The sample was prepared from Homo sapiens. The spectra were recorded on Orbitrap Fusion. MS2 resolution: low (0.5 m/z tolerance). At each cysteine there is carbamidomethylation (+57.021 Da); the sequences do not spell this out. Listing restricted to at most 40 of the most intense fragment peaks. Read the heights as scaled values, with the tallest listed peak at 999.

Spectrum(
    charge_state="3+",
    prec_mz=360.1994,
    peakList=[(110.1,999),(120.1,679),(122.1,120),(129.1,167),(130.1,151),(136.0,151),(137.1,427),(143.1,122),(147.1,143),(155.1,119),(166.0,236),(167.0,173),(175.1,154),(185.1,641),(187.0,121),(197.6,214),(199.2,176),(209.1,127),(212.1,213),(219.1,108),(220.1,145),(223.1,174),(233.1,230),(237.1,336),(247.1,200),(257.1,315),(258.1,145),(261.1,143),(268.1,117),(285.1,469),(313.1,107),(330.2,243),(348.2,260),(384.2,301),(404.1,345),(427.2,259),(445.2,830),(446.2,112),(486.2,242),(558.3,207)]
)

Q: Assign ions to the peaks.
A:
y1 +R[Label:13C(6)15N(4)]	185.1
y2 +Y	348.2
y3 +P	445.2
y3^2+	223.1
y4 +L	558.3
b2 +VH	237.1
b3 +F	384.2
b4^2+ +H	261.1
y2-H2O	330.2
y3-H2O	427.2
b2-H2O	219.1
a2	209.1
imm H	110.1
imm F	120.1
imm Y	136.0
y3 isotope	446.2

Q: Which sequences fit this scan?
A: VHFHLPYR[Label:13C(6)15N(4)], almost certain